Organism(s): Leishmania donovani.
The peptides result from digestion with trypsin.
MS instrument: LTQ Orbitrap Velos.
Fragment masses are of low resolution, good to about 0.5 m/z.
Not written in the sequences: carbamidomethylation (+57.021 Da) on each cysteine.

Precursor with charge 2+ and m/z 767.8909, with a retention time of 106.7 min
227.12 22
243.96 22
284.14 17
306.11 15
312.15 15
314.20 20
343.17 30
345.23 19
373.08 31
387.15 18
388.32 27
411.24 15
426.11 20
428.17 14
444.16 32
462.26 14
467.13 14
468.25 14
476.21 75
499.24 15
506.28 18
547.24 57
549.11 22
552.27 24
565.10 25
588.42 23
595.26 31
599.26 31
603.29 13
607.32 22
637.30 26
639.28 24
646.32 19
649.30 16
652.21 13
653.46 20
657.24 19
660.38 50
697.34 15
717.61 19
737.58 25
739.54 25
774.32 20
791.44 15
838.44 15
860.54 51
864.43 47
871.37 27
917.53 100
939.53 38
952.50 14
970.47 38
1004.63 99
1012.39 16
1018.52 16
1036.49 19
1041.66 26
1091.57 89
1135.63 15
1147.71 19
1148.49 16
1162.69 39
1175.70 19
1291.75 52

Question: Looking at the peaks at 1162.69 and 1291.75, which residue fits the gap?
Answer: That is a gap of 129.06, so it matches glutamate (E) (residue mass 129.04).

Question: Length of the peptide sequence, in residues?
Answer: The peptide has 15 residues.

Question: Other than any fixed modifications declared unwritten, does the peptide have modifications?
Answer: No, none to report.

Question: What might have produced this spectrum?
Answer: DQEASSGVTLASLEK
Match confidence: confident

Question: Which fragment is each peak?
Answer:
b2-NH3 227.12
b2 243.96
a3 345.23
b3 373.08
b4-H2O 426.11
b4 444.16
y4 476.21
y5 547.24
y13 2+ 646.32
b7-H2O 657.24
y6 660.38
b8 774.32
y8 860.54
y9 917.53
b10-H2O 970.47
y10 1004.63
y11 1091.57
y12 1162.69
y13 1291.75

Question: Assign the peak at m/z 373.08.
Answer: The ion at m/z 373.08 is b3, corresponding to the first 3 residues (DQE), charge 1+.

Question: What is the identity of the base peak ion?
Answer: For m/z 917.53, the assignment is y9: the last 9 residues (GVTLASLEK), charge 1+.

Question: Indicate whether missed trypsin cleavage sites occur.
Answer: No missed sites.